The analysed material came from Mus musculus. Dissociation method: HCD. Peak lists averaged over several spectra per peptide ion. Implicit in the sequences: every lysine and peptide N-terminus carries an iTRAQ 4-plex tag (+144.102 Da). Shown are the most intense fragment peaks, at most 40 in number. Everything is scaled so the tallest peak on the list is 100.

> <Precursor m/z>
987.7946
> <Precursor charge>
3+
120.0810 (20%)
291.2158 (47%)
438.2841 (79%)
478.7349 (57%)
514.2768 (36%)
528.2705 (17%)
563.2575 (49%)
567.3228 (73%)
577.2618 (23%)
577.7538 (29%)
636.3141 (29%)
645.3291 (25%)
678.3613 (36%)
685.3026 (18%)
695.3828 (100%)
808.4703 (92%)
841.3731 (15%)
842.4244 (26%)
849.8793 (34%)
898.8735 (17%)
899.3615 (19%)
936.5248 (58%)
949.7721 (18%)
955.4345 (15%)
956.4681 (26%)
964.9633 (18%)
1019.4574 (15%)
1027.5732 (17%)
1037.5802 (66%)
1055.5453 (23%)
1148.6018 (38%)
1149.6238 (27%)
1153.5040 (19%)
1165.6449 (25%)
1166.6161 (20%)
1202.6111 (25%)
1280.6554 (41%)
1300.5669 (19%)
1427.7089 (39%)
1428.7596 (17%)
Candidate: RAGAEGSS[Phospho]NVFSM[Oxidation]FDQTQIQEFK (50%) / RAGAEGS[Phospho]SNVFSM[Oxidation]FDQTQIQEFK (50%)
The doubt is over which residue is modified.
Source protein: Myosin regulatory light chain 11 (Myl11, P97457); Organism: Mus musculus
Assigned peaks for the leading candidate: 291.22 y1 | 438.28 y2 | 567.32 y3 | 695.38 y4 | 808.47 y5 | 936.52 y6 | 1037.58 y7 | 1165.64 y8 | 1280.66 y9 | 1427.71 y10 | 1153.50 b10 | 577.26 b10^2 | 1300.57 b11 | 841.37 b14^2 | 898.87 b15^2 | 678.36 y4-NH3 | 1148.60 y8-NH3 | 842.42 b8-H3PO4 | 956.47 b9-H3PO4 | 478.73 b9-H3PO4^2 | 1055.55 b10-H3PO4 | 528.27 b10-H3PO4^2 | 1202.61 b11-H3PO4 | 645.33 b12-H3PO4^2 | 685.30 b12-H2O^2 | 849.88 b15-H3PO4^2 | 120.08 imm F | 577.75 b10^2 M+1 | 899.36 b15^2 M+1 | 1149.62 y8-NH3 M+1